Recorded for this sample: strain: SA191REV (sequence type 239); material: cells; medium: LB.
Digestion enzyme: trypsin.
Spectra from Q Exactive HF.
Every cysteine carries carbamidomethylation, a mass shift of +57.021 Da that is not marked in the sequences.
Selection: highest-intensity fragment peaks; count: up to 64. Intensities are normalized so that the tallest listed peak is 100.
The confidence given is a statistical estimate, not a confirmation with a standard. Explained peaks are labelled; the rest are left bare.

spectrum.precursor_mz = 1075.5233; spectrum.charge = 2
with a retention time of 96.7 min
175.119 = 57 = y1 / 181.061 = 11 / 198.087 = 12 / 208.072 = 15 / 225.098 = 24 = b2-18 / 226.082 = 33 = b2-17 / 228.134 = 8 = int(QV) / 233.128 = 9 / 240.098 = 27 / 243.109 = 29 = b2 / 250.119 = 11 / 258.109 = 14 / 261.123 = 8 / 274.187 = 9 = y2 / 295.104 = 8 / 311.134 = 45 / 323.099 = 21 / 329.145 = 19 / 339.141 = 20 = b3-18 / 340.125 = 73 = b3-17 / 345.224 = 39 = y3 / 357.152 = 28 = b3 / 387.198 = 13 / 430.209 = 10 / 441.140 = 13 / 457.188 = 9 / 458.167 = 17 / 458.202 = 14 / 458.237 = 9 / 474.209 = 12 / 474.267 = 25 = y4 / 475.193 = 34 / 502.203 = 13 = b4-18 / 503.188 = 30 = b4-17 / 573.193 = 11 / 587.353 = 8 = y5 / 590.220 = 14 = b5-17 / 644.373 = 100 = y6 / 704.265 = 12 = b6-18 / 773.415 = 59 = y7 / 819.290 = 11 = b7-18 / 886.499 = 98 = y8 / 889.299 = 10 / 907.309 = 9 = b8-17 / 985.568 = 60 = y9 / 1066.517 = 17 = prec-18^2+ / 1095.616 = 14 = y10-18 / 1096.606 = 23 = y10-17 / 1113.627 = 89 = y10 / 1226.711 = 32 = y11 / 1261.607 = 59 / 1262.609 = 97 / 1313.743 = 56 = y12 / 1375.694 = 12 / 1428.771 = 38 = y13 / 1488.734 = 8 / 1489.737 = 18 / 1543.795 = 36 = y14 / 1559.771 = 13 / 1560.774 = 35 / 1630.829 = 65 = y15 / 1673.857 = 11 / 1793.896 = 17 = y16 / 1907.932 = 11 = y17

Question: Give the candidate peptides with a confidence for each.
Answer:
  QNNYSDDSIQVLEGLEAVR (prob. 0.99)
Likely interfering peptide: EQAFIANIPTEEVFTAPDR, charge 2, m/z 1074.54; its peaks: 258.11 (b2), 329.15 (b3), 387.20 (y3), 458.24 (y4), 1261.61 (y11), 1488.73 (y13), 1559.77 (y14)